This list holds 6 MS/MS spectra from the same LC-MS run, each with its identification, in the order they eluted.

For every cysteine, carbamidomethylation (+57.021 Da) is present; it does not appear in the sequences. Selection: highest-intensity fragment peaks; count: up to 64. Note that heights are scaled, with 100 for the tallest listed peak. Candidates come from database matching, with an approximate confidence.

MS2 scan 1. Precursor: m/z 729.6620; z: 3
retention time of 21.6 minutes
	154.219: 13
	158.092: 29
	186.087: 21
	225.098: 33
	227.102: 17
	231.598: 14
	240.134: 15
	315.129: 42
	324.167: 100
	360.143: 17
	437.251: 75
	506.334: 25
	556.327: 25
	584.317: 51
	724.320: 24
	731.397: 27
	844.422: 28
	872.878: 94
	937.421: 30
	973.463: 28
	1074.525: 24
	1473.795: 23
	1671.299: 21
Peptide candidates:
1) NAEKPEEEDATEEDRPAEK - 90%
PTMs: none
Calculated mass: 2185.9611 Da
Intensity explained: 37%
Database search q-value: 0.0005
Annotation: 872.88 = y15 2+ | 315.13 = b3 | 158.09 = a2 | 844.42 = y7 | 973.46 = y8 | 1074.53 = y9 | 186.09 = b2 | 360.14 = int. TEE

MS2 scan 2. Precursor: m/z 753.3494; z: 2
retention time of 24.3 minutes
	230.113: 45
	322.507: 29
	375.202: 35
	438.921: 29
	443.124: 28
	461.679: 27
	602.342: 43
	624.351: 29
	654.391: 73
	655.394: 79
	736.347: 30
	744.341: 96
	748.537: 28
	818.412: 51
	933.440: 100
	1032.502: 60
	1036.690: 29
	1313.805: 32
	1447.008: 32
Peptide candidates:
1) EDTQVDSEARPMK - 90%
PTMs: none
Calculated mass: 1504.6828 Da
Intensity explained: 49%
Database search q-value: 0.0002
Annotation: 933.44 = y8 | 744.34 = precursor-H2O 2+ | 1032.50 = y9 | 818.41 = y7 | 230.11 = int. TQ | 602.34 = y5 | 375.20 = y3

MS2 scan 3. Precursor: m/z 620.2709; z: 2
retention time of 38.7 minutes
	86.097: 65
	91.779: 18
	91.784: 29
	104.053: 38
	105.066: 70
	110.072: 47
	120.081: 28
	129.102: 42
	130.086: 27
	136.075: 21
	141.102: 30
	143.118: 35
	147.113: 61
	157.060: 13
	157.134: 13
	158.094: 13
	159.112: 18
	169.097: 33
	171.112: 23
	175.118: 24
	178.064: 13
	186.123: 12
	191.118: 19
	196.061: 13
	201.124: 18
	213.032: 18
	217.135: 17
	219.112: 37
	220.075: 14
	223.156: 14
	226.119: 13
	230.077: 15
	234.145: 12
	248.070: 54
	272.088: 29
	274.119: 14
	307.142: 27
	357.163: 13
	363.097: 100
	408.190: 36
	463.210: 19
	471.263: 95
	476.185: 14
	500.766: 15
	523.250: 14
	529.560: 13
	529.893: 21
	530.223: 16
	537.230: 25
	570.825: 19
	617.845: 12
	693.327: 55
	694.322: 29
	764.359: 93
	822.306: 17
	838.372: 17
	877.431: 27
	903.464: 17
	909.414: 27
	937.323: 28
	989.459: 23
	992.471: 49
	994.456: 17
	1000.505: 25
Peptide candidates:
1) SCDLAGVETCK - 99%
PTMs: only the fixed ones
Calculated mass: 1238.5271 Da
Intensity explained: 36%
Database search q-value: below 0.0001
Annotation: 363.10 = b3 | 764.36 = y7 | 86.10 = imm(L/I) | 147.11 = y1 | 693.33 = y6 | 248.07 = b2 | 992.47 = y9 | 129.10 = y1-H2O | 408.19 = y3 | 307.14 = y2 | 130.09 = y1-NH3 | 537.23 = y4 | 476.19 = b4 | 220.08 = a2

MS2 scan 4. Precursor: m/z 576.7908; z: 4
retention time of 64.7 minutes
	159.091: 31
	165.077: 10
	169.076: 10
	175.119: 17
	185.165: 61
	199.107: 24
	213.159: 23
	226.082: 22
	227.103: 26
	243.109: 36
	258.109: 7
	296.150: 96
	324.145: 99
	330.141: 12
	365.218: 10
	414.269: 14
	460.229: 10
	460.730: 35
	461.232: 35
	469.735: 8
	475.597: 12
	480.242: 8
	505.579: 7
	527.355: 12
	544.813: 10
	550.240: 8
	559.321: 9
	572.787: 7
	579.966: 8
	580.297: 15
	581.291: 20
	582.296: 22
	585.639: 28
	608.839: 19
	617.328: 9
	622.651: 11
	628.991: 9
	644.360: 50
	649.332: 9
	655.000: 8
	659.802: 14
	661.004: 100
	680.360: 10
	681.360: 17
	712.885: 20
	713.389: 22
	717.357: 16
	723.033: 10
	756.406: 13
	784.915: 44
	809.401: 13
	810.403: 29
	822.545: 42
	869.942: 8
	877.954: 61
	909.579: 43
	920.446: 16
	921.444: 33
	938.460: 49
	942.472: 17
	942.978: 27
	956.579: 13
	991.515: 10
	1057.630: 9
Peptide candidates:
1) HWPEWGSHAQTSQIQSIRR - 99%
PTMs: none
Calculated mass: 2303.1308 Da
Intensity explained: 49%
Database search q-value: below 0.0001
Annotation: 661.00 = y17 3+ | 324.15 = b2 | 296.15 = a2 | 877.95 = y15 2+ | 644.36 = y11 2+ | 784.92 = y14 2+ | 159.09 = imm(W) | 585.64 = y15 3+ | 942.98 = y16 2+ isotope | 227.10 = int. PE | 199.11 = int. PE-CO | 713.39 = y12 2+ isotope | 712.89 = y12 2+ | 608.84 = y10 2+ | 942.47 = y16 2+ | 175.12 = y1 | 756.41 = y13 2+ | 475.60 = y12 3+ | 544.81 = y9 2+ | 723.03 = y18 3+ | 550.24 = b4
Apparently also in the isolation window: LVQEVTDFAK (2+), giving 213.16 = b2 | 365.22 = y3 | 480.24 = y4 | 581.29 = y5 | 680.36 = y6 | 809.40 = y7

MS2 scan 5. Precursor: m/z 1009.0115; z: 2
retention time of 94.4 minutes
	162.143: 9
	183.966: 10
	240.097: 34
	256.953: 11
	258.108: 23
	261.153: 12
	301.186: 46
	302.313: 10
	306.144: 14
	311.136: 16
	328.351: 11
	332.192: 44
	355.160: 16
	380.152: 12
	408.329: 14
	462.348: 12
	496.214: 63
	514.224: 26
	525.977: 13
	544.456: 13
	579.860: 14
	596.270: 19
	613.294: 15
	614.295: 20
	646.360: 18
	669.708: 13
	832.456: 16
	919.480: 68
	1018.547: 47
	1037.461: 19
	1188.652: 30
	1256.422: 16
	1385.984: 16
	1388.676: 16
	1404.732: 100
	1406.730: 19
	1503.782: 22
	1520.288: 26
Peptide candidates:
1) EQANAVSEAVVSSVNTVANK - 99%
PTMs: none
Calculated mass: 2016.0124 Da
Intensity explained: 61%
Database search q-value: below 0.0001
Annotation: 1404.73 = y14 | 919.48 = y9 | 496.21 = b5-H2O | 1018.55 = y10 | 332.19 = y3 | 240.10 = b2-H2O | 1188.65 = y12 | 514.22 = b5 | 258.11 = b2 | 1503.78 = y15 | 596.27 = b6-NH3 | 646.36 = y6 | 832.46 = y8 | 311.14 = b3-H2O | 613.29 = b6 | 261.15 = y2

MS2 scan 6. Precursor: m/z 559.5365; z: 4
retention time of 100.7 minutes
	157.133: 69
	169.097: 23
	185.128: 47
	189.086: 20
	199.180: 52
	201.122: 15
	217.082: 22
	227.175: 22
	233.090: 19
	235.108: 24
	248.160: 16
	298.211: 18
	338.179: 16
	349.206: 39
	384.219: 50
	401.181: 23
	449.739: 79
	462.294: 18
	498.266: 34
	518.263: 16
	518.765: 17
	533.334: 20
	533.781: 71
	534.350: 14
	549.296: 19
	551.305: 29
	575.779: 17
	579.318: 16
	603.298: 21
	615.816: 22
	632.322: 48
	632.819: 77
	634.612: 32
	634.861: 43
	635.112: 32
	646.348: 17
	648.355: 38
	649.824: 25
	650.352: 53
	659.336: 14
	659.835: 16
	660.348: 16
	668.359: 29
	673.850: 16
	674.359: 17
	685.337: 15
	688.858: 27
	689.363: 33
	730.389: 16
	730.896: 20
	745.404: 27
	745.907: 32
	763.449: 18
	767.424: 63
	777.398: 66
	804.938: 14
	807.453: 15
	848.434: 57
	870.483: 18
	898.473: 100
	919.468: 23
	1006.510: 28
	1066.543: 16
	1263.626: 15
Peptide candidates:
1) HRGFLGVMPAYSAAEDALTTK - 99%
PTMs: none
Calculated mass: 2234.1154 Da
Intensity explained: 52%
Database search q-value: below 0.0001
Annotation: 898.47 = b8 | 449.74 = b8 2+ | 533.78 = b10 2+ | 157.13 = int. AL-CO | 777.40 = y7 | 767.42 = b7 | 848.43 = y8 | 650.35 = b6-H2O | 384.22 = b7 2+ | 185.13 = int. AL | 349.21 = y3 | 648.36 = y6 | 498.27 = b4 | 668.36 = b6 | 1006.51 = y10 | 649.82 = b12-H2O 2+ | 235.11 = int. AY | 169.10 = int. PA | 919.47 = y9 | 533.33 = y5 | 462.29 = y4 | 1066.54 = b10 | 248.16 = y2 | 685.34 = b13-H2O 2+

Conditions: This sample is of Mus musculus origin. Retinal proteomes of inherited retinal degeneration mouse models were compared with age- and sex-matched wild-type mice to find shared disease pathways and possible drug targets in retinitis pigmentosa. This set holds the rd10 cohort reared in darkness to postnatal day 28, then moved to cyclic light and sampled at postnatal day 38, with 6 rd10 and 6 wild-type retinas analysed by data-dependent acquisition. The sample: material: retina; genotype: Pde6b rd10 homozygous; health: retinitis pigmentosa model; time: postnatal day 38; setting: dark rearing to postnatal day 28, then cyclic light rearing for 9 days; sex: male. Proteins were proteolysed with trypsin. Recorded with HCD fragmentation (instrument: Q Exactive).